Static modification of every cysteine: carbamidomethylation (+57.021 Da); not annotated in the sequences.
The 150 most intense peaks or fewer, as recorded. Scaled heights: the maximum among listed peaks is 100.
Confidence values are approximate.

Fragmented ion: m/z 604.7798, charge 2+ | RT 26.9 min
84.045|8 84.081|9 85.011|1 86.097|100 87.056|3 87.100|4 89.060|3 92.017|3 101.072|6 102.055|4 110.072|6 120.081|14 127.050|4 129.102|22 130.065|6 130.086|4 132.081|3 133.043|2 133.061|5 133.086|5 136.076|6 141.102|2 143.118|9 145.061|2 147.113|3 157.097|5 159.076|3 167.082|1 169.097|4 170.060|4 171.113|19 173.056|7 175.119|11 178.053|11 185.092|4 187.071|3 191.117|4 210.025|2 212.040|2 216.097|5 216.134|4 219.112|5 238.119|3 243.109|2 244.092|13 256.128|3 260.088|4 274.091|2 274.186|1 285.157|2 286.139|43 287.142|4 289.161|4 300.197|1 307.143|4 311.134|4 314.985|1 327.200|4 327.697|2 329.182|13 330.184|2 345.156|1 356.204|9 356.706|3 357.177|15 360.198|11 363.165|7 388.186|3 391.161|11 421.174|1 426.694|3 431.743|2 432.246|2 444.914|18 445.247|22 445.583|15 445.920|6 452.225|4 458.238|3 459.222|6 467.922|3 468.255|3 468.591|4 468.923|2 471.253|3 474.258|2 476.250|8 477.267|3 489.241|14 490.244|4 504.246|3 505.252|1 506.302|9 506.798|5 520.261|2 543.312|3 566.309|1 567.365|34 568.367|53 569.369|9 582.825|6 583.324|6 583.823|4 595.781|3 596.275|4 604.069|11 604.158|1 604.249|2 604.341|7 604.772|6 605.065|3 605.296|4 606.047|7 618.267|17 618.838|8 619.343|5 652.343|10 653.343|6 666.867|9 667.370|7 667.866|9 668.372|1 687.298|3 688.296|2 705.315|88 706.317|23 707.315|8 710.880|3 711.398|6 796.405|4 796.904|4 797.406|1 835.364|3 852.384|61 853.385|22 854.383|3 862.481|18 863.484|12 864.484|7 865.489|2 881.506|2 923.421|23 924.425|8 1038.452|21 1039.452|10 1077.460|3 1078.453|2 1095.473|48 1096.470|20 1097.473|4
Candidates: {"IGDAFSEEANR": "99%"}
Mods: none; Elemental formula: C50H77N15O20; Calculated monoisotopic mass: 1207.5469 Da; Precursor error: -1.6 ppm; Intensity explained: 53%; Backbone bonds with an ion: 9 of 10; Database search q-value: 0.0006; Protein match: Lysyl oxidase homolog 3 (LOXL3, P58215); Species: Homo sapiens; Neutral mass: 1207.545 Da
Fragment annotation:
84.045 → E-H2O immonium
86.097 → L/I immonium
87.056 → N immonium
87.100 → L/I immonium M+1
102.055 → E immonium
120.081 → F immonium
143.118 → a2
145.061 → GD-CO internal
159.076 → DA-CO internal
171.113 → b2
173.056 → GD internal
175.119 → y1
187.071 → DA internal
191.117 → AF-CO internal
219.112 → AF internal
244.092 → GDA internal
286.139 → b3
287.142 → b3 M+1
289.161 → y2
329.182 → a4
330.184 → a4 M+1
357.177 → b4
360.198 → y3
391.161 → GDAF internal
421.174 → DAFS internal
426.694 → y7^2
476.250 → a5
489.241 → y4
490.244 → y4 M+1
504.246 → b5
505.252 → b5 M+1
595.781 → precursor-H2O^2
705.315 → y6
706.317 → y6 M+1
707.315 → y6 M+2
835.364 → y7-NH3
852.384 → y7
853.385 → y7 M+1
854.383 → y7 M+2
923.421 → y8
924.425 → y8 M+1
1038.452 → y9
1039.452 → y9 M+1
1077.460 → y10-H2O
1095.473 → y10
1096.470 → y10 M+1
1097.473 → y10 M+2

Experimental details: Sample: Homo sapiens. Digestion: trypsin. Dissociation method: HCD.